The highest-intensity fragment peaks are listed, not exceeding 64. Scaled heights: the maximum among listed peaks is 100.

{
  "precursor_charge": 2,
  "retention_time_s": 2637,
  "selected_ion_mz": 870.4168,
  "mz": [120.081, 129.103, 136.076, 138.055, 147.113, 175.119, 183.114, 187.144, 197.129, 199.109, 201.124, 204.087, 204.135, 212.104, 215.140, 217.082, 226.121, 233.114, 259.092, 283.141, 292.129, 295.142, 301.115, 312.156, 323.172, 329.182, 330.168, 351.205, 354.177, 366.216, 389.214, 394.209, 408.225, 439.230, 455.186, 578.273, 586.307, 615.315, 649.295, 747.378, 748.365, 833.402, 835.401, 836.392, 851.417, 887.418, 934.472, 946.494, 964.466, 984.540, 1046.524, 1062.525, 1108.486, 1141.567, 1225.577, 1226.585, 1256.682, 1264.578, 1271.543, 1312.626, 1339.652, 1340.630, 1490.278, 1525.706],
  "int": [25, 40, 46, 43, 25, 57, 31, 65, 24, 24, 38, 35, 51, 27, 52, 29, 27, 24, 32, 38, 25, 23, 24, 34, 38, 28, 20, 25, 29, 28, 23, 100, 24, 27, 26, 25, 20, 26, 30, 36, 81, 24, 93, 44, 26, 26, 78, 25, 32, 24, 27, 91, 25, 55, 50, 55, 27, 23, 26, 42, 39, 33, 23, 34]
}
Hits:
  ITDANYQVSVMEVDR	99%
Modifications: none | Elemental formula: C73H118N20O27S | Precursor mass error: -0.3 ppm | Bond coverage: 11 of 14 | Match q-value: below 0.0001 | Stretches of unproven order: I1-T2, M11-E12, V13-D14
Identified fragments:
835.40	y7
1062.53	y9
748.37	y6
934.47	y8
187.14	a2
175.12	y1
1226.59	y10+i
215.14	b2
1225.58	y10
136.08	imm. Y
1339.65	y11
312.16	b3-H2O
1525.71	y13
649.30	y5
887.42	b8-H2O
301.12	int. DAN
197.13	b2-H2O
389.21	y3
330.17	b3

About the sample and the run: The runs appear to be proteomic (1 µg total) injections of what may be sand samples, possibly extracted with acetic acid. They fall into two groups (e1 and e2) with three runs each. enzyme=trypsin. The experiment used HCD for fragmentation.